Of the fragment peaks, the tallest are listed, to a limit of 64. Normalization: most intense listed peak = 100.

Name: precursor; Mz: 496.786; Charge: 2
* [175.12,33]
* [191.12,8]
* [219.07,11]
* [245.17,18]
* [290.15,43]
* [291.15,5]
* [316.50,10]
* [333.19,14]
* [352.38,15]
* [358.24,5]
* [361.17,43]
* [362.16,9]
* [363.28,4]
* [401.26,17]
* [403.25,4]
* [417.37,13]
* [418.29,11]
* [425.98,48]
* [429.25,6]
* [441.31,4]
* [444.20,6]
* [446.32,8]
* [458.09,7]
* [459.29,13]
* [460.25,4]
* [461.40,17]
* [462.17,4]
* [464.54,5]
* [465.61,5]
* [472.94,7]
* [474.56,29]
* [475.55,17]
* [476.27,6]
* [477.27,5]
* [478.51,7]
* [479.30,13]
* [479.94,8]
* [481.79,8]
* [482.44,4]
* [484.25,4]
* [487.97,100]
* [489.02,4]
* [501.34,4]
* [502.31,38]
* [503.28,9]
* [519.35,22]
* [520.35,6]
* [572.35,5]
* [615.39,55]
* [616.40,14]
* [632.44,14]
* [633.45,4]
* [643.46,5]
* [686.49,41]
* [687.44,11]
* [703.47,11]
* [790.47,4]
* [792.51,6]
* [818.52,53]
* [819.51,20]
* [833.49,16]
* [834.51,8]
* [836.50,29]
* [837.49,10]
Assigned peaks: 175.12 [y1], 418.29 [y3], 519.35 [y4], 632.44 [y5], 703.47 [y6], 352.38 [y6++], 425.98 [y7++], 461.40 [y8++], 290.15 [b3], 361.17 [b4], 818.52 [b8], 401.26 [y3-NH3], 501.34 [y4-H2O], 502.31 [y4-NH3], 615.39 [y5-NH3], 686.49 [y6-NH3], 833.49 [y7-NH3], 333.19 [a4], 446.32 [a5], 790.47 [a8], 487.97 [prec-H2O++], 362.16 [b4 13C], 503.28 [y4-NH3 13C], 520.35 [y4 13C], 616.40 [y5-NH3 13C], 633.45 [y5 13C], 687.44 [y6-NH3 13C], 819.51 [b8 13C], 834.51 [y7-NH3 13C]
ID: AAFAITSRR, 99%
Mods: none
Chemical formula: C43H73N15O12
Calculated mass: 991.5563 Da
Explained intensity: 70%
Bonds covered: 7 of 8
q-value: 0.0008
Observed mass: 991.557 Da

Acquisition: Conditions of this sample: run type: standard; material: synthetic tryptic peptide pool. Data were collected with CID fragmentation on Orbitrap Fusion ETD. MS2 resolution: low (0.5 m/z tolerance). Source: synthetic peptides.